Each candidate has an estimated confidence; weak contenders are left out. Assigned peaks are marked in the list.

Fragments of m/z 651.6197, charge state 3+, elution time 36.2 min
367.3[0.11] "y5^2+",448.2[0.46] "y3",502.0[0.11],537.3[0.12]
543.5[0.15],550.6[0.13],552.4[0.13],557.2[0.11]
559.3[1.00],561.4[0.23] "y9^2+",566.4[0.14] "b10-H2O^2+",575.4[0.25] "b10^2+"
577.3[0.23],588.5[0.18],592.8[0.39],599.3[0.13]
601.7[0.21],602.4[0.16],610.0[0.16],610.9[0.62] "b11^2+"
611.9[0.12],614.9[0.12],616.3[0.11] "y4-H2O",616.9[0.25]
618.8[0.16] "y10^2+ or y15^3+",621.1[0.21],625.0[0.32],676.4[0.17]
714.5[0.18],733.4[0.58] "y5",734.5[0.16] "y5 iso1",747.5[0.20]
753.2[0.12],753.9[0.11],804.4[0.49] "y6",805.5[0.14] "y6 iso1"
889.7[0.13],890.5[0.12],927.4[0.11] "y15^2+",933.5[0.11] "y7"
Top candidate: VGC(cam)DREDSTEAVE(cam)C(cam)LR, probability 0.60
Measured neutral mass: 1951.837 Da

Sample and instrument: Organisms in this study: Mus musculus and Rattus norvegicus. Sample conditions: material: brain membrane fraction; treatment: affinity purification with anti-GBRA1; method: Orbitrap Elite, CID top10. Digestion enzyme: trypsin. Fragment masses are of low resolution, good to about 0.5 m/z.